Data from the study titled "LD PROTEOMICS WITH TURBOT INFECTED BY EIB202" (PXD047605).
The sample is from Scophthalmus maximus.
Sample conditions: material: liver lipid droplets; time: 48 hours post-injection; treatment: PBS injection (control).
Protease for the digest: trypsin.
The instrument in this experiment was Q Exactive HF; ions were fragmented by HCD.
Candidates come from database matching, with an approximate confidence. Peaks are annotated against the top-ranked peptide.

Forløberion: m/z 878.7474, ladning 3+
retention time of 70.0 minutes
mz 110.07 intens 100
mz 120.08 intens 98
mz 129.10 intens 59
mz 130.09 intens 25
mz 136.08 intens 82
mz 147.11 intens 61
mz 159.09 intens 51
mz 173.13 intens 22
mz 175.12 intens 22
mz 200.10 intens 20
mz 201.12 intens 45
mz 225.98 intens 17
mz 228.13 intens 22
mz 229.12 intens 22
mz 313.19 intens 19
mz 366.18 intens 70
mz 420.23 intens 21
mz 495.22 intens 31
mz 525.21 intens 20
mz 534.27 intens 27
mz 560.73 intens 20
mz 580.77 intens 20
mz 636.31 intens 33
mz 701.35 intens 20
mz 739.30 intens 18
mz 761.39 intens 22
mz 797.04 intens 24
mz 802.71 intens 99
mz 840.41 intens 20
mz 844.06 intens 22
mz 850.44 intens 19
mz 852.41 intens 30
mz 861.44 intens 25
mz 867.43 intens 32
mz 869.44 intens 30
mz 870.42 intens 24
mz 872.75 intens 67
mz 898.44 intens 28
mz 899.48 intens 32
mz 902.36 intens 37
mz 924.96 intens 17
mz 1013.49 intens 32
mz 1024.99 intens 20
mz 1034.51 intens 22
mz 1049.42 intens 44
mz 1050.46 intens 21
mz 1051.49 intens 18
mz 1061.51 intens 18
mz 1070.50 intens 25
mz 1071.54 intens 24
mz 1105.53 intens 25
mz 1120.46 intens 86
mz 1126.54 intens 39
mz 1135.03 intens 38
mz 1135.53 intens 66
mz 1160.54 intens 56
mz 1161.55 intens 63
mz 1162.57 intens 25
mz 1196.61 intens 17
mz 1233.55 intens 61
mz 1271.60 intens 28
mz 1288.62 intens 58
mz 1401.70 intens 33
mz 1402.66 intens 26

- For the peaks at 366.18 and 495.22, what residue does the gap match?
  The gap amounts to 129.04; the matching residue is glutamate (E) at residue mass 129.04.

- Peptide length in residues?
  The peptide has 21 residues.

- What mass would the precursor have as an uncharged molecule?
  It comes to 2633.220 Da, via (m/z − 1.00728) × 3.

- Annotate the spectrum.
  110.07 -> imm. H | 120.08 -> imm. F | 129.10 -> y1-H2O | 130.09 -> y1-NH3 | 136.08 -> imm. Y | 147.11 -> y1 | 159.09 -> imm. W | 201.12 -> a2 | 228.13 -> internal NI | 229.12 -> b2 | 366.18 -> b3 | 420.23 -> y3 | 495.22 -> b4 | 525.21 -> b8^2 | 534.27 -> y4 | 560.73 -> b9^2 | 580.77 -> y9^2 | 701.35 -> y11^2 | 739.30 -> b6 | 761.39 -> y6 | 802.71 -> y19^3 | 840.41 -> y20^3 | 872.75 -> p-H2O^3 | 898.44 -> y7 | 902.36 -> b7 | 1013.49 -> y8 | 1049.42 -> b8 | 1061.51 -> y17-H2O^2 | 1070.50 -> y17^2 | 1120.46 -> b9 | 1126.54 -> y18-NH3^2 | 1135.03 -> y18^2 | 1135.53 -> y18^2 iso1 | 1160.54 -> y9 | 1161.55 -> y9 iso1 | 1233.55 -> b10 | 1271.60 -> y10-NH3 | 1288.62 -> y10 | 1401.70 -> y11

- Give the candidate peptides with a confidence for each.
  {"DLHEEDYFALIQFDHNINSWK": 0.99}